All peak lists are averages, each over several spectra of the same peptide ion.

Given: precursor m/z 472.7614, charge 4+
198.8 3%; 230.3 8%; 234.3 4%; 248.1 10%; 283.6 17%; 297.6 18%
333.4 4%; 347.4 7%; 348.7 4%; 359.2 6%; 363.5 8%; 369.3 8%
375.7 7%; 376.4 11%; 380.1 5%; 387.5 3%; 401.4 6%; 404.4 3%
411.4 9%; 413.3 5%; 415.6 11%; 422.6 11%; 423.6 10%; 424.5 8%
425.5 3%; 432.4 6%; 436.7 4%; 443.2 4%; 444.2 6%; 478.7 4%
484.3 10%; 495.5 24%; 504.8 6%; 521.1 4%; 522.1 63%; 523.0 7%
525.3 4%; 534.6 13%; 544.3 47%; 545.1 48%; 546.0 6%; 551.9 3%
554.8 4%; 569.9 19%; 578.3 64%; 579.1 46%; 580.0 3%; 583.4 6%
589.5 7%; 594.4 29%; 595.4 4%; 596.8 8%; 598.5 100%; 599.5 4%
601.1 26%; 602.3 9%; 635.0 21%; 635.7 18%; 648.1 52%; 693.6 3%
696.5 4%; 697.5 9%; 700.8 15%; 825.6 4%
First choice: [TMT6plex]-HGAVVGALEELVDHGR [0.99]
Modified residues: a TMT 6/10/11-plex tag on the N-terminus | Molecular formula: C79[13C]4H135N24[15N]O25 | Share of listed intensity explained: 36% | Bond coverage: 10 of 15
Ions assigned: 598.5 (y11++) | 648.1 (y12++) | 594.4 (b4) | 495.5 (b3) | 569.9 (y10++) | 297.6 (b4++) | 534.6 (y9++) | 484.3 (y4) | 248.1 (b3++) | 697.5 (y13++) | 411.4 (b7++) | 596.8 (b10++) | 369.3 (y3) | 583.4 (y5) | 595.4 (b4 iso1) | 825.6 (y7) | 696.5 (y6) | 693.6 (b5)

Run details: Sample from Zea mays. Tandem mass spectra were obtained by CID. Fragment tolerance: 0.5 m/z.